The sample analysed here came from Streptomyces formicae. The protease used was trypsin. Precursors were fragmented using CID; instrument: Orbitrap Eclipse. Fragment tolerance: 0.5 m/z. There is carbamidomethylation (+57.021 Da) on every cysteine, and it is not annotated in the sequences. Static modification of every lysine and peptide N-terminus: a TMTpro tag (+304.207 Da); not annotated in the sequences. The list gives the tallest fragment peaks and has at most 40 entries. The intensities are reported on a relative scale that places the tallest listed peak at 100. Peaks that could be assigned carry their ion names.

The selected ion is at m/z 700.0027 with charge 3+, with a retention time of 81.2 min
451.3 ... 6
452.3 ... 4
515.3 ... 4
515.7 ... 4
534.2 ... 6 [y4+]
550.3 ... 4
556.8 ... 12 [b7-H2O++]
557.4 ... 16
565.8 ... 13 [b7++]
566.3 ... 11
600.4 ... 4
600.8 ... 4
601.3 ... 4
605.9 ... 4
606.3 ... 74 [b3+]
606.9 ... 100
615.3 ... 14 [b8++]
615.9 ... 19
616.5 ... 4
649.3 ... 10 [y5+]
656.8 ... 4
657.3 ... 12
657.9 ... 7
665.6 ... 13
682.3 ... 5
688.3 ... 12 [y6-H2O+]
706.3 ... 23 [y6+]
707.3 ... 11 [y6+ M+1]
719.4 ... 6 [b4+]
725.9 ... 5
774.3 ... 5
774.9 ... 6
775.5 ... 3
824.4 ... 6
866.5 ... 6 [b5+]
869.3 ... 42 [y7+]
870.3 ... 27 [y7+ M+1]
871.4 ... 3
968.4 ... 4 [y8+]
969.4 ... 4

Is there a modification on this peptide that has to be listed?
No modifications to list.

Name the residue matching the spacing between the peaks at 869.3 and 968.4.
The residue matching the gap of 99.1 is valine (V), residue mass 99.1.

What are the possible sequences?
EATIFYTVYGDDEDR
Probability correct: 99%

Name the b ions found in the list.
b3, b4, b5, b7 and b8.

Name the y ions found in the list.
y4, y5, y6, y7 and y8.